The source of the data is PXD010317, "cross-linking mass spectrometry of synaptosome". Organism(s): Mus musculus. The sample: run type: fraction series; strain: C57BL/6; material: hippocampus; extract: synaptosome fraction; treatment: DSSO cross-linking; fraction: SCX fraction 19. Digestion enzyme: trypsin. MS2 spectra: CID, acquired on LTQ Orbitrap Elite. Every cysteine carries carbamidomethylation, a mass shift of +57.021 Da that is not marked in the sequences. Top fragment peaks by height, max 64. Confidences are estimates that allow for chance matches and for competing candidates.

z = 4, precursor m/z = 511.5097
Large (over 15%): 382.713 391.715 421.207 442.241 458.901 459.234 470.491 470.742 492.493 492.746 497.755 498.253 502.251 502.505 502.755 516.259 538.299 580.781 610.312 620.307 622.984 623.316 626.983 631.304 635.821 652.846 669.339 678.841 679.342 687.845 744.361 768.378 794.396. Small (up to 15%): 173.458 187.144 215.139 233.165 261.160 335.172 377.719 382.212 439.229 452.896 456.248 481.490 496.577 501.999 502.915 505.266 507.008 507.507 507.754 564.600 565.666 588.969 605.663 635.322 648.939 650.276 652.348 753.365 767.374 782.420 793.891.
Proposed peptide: SHTIVMLTEVQEREQDK, probability 90%
Chemical formula: C85H143N25O31S; Precursor mass error: -0.3 ppm; Explained intensity: 47%; Bond coverage: 6 of 16; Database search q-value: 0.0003
Peaks accounted for: y8++ (516.26); y9++ +E (580.78); y10++ +T (631.30); y10+++ (421.21); y11++ +L (687.85); y11+++ (458.90); y12++ +M (753.37); b4 (439.23); b5 +V (538.30); b6 +M (669.34); b6++ (335.17); b7 +L (782.42); b7++ (391.72); b8++ +T (442.24); y11-H2O++ (678.84); y12-H2O++ (744.36); y13-H2O++ (793.89); b7-H2O++ (382.71); b9-H2O++ (497.76); parent-H2O++++ (507.01); internal-TI-CO (187.14); internal-TI (215.14); y11+++ 13C (459.23); b9-H2O++ 13C (498.25); y11-H2O++ 13C (679.34); y13-H2O++ 13C (794.40)